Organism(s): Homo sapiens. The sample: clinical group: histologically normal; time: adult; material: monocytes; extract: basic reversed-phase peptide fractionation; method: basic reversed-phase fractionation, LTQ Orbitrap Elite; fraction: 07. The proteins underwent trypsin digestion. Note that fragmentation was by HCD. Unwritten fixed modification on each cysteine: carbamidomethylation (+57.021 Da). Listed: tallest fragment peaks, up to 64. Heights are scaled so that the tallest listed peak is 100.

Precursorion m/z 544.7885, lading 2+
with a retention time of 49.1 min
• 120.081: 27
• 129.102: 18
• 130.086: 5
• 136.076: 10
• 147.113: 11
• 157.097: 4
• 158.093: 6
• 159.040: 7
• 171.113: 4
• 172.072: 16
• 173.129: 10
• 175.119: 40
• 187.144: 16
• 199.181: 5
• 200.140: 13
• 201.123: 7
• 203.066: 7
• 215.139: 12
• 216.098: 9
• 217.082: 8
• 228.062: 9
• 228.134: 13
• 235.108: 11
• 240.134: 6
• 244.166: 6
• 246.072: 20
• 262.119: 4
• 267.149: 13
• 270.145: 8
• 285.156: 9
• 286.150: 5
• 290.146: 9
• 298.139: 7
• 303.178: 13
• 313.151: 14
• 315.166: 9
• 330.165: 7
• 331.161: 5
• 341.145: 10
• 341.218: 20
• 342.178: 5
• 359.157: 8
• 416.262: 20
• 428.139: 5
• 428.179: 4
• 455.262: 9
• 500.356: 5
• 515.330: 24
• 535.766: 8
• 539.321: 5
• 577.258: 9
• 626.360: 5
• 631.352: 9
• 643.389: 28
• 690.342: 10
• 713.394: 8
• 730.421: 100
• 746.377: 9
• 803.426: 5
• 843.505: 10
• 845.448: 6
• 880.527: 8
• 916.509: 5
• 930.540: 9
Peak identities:
* 730.421 = y6
* 175.119 = y1
* 643.389 = y5
* 515.330 = y4
* 416.262 = y3
* 341.218 = QVL internal
* 246.072 = b2
* 200.140 = QV-CO internal
* 303.178 = y2
* 228.134 = QV internal
* 173.129 = SL-CO internal
* 843.505 = y7
* 341.145 = b3-H2O
* 228.062 = b2-H2O
* 930.540 = y8
* 315.166 = SQV internal
* 216.098 = SQ internal
* 359.157 = b3
* 713.394 = y6-NH3
* 201.123 = SL internal
* 159.040 = b1
* 158.093 = y1-NH3
* 626.360 = y5-NH3
* 286.150 = y2-NH3
* 331.161 = a3
* 428.179 = b4-H2O
ID: (+43.01)-DSLSQVLQR
How sure: 99%
Modified residues: carbamylation on the N-terminus
Theoretical neutral mass: 1087.5622 Da
Precursor error: +0.2 ppm
Intensity explained: 55%
Bonds covered: 8 of 8